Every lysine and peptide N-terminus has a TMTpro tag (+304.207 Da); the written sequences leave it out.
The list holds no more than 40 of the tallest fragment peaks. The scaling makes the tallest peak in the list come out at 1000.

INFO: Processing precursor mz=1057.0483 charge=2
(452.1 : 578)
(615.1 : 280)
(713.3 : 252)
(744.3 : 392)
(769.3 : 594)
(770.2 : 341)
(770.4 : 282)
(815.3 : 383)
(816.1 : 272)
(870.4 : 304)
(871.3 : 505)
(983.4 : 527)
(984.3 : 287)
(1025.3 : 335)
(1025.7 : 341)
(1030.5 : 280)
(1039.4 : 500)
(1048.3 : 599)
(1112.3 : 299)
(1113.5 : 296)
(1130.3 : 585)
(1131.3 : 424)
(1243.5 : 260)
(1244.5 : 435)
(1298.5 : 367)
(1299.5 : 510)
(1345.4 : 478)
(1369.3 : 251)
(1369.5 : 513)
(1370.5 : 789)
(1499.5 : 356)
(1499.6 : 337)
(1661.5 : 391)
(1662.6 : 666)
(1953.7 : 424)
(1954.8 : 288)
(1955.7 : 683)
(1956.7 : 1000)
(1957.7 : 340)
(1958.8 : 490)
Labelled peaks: {"y9": 769.3, "y10": 870.4, "y11": 983.4, "y14": 1298.5, "y15": 1369.5, "y17": 1661.5, "b1": 452.1, "b3": 744.3, "b4": 815.3, "b7": 1130.3, "b8": 1243.5, "b7-18": 1112.3, "y7 or b2": 615.1, "prec-18(2+)": 1048.3, "y9 13C": 770.2, "y11 13C": 984.3, "b7 13C": 1131.3}
First choice: FYEAGEELTGPGAVAAAR [0.90]
Modified residues: only the fixed ones
Calculated monoisotopic mass: 2112.0812 Da
Error: +0.4 ppm
Explained intensity: 41%
Cleavages seen: 6 of 17
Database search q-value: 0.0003
Taxon: Homo sapiens
Measured neutral mass: 2112.082 Da

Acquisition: Taxon: Homo sapiens. The sample: material: pluripotent stem cell chromatin; extract: anti-PCGF3+5 chromatin immunoprecipitation (RIME). Enzyme: trypsin. Acquisition details: instrument Orbitrap Fusion Lumos, fragmentation CID. Expect fragment mass errors of up to 0.5 m/z.